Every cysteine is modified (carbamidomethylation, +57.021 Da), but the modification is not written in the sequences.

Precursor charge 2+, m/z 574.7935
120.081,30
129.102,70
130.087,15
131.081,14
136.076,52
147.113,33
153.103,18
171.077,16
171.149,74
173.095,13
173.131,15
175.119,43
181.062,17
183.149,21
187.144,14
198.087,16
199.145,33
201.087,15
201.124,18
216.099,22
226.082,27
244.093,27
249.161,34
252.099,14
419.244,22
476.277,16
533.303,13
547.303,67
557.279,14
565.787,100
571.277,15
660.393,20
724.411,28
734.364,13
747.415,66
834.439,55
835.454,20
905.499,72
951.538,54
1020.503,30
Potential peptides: {"QDASSIQMLR": "99%"}
Modified residues: none; Chemical formula: C46H81N15O17S; Calculated monoisotopic mass: 1147.5656 Da; Intensity explained: 47%; Backbone bonds with an ion: 8 of 9; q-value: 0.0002
Annotated peaks:
120.081,30 unassigned
129.102,70 unassigned
130.087,15 unassigned
131.081,14 unassigned
136.076,52 unassigned
147.113,33 unassigned
153.103,18 unassigned
171.077,16 unassigned
171.149,74 unassigned
173.095,13 unassigned
173.131,15 int. SI-CO
175.119,43 y1
181.062,17 unassigned
183.149,21 unassigned
187.144,14 unassigned
198.087,16 unassigned
199.145,33 unassigned
201.087,15 unassigned
201.124,18 int. SI
216.099,22 a2
226.082,27 b2-H2O
244.093,27 b2
249.161,34 unassigned
252.099,14 unassigned
419.244,22 y3
476.277,16 unassigned
533.303,13 unassigned
547.303,67 y4
557.279,14 unassigned
565.787,100 precursor-H2O^2
571.277,15 unassigned
660.393,20 y5
724.411,28 unassigned
734.364,13 unassigned
747.415,66 y6
834.439,55 y7
835.454,20 unassigned
905.499,72 y8
951.538,54 unassigned
1020.503,30 y9

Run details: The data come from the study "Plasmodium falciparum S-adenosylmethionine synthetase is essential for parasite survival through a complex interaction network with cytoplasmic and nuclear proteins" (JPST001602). Conditions of this sample: organism: Plasmodium falciparum; strain: NF54; extract: streptavidin pull-down of biotinylated proteins; method: nanoLC-MS/MS Orbitrap Exploris 480 DDA positive mode. The proteins underwent trypsin digestion. Peptides were fragmented with HCD.